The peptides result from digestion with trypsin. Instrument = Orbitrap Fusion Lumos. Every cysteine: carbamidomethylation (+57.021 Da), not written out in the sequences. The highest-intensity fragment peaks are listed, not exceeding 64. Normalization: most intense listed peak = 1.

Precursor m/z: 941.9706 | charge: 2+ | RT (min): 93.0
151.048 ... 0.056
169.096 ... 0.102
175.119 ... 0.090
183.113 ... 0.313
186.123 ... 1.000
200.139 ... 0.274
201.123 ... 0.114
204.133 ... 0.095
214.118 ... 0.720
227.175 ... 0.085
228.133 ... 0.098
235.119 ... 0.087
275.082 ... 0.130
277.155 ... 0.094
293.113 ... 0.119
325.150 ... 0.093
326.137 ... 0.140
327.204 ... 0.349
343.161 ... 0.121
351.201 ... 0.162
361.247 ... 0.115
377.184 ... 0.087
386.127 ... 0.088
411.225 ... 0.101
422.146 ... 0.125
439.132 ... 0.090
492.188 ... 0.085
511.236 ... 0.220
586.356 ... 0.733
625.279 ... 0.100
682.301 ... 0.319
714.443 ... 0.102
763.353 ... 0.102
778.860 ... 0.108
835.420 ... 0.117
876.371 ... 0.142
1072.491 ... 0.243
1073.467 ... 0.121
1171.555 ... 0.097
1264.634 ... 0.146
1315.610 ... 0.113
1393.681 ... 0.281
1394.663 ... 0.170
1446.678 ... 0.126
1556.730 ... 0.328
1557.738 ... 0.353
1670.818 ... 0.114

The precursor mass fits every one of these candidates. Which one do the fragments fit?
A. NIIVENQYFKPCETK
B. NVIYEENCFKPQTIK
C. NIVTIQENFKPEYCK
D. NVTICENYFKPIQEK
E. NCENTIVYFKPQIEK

Which one? B, NVIYEENCFKPQTIK.

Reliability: secure, 99%
Fragment assignments: a2 (186.12), b2 (214.12), int(NC) (275.08), int(IY) (277.16), int(YE) (293.11), b3 (327.20), y3 (361.25), int(NCF) (422.15), y5 (586.36), y6 (714.44), y12++ (778.86), y13++ (835.42), y10 (1264.63), y11 (1393.68), b11 (1394.66), y12 (1556.73), y12 isotope (1557.74)